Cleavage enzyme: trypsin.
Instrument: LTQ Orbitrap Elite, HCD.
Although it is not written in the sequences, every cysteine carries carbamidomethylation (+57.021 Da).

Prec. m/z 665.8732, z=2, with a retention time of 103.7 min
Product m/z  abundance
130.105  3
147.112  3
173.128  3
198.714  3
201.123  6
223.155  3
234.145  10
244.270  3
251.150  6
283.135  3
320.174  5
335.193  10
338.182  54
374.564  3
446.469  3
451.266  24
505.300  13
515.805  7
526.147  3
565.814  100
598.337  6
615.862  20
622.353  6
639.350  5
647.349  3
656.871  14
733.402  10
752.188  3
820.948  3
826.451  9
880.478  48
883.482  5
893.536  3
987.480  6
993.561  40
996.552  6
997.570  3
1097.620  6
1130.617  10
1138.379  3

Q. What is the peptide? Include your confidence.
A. SLHIFK(succ)GLTSK
Probability correct: 90%

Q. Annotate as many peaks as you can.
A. {"y1": 147.11, "a2": 173.13, "b2": 201.12, "internal-LH-CO": 223.16, "y2": 234.15, "internal-LH": 251.15, "b3-H2O": 320.17, "y3": 335.19, "b3": 338.18, "b4": 451.27, "y5": 505.30, "y9++": 565.81, "b5": 598.34, "y10++": 622.35, "prec-H2O++": 656.87, "y6": 733.40, "b6": 826.45, "y7": 880.48, "y8": 993.56, "b8": 996.55, "y9": 1130.62}

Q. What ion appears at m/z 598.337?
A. Peak at m/z 598.337, assigned b5: the first 5 residues (SLHIF), charge 1+.

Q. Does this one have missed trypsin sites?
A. Zero missed sites.

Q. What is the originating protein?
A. Enoyl-[acyl-carrier-protein] reductase, mitochondrial (ETR1, P38071), residues 296 to 306.

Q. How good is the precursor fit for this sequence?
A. Computed m/z 665.8719, giving +1.9 ppm error.